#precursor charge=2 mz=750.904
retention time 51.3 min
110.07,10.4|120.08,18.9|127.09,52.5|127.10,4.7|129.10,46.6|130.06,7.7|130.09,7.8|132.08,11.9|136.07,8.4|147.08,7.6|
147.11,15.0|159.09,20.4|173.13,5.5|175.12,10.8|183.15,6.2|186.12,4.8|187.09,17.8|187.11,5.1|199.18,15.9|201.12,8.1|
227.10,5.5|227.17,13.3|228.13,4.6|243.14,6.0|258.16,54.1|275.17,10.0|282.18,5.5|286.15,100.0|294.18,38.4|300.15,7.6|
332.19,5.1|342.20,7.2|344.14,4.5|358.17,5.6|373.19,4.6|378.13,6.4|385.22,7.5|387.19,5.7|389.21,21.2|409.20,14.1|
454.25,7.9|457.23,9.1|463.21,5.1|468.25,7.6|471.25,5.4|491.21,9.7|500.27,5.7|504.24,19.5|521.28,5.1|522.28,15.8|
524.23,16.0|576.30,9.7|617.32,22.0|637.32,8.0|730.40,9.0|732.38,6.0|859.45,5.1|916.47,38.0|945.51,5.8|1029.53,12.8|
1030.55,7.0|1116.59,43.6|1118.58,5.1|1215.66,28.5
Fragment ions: 147.08 is y1 | 275.17 is y2 | 332.19 is y3 | 389.21 is y4 | 504.24 is y5 | 617.32 is y6 | 730.40 is y7 | 859.45 is y8 | 916.47 is y9 | 1116.59 is y11 | 1215.66 is y12 | 286.15 is b2 | 385.22 is b3 | 454.25 is b4-H2O | 258.16 is a2 | 173.13 is internal SL-CO | 186.12 is internal GK | 187.11 is internal VS | 199.18 is internal IL-CO | 201.12 is internal SL | 227.17 is internal IL | 243.14 is internal GGK | 300.15 is internal LGE | 342.20 is internal ILD | 358.17 is internal DGGK | 373.19 is internal WVS | 387.19 is internal SLGE | 159.09 is W immonium
Candidate: VWVSLGEILDGGKQ
Estimated probability: 99%
Modified residues: none | Formula: C68H109N17O21 | Calculated monoisotopic mass: 1499.7984 Da | Bonds covered: 11 of 13 | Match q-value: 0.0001 | Order not fixed by the main ion series: V1-W2, S4-L5

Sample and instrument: Enzymatic digestion was performed using trypsin. The peptide ions were fragmented by HCD; the mass spectrometer was Orbitrap Exploris 480.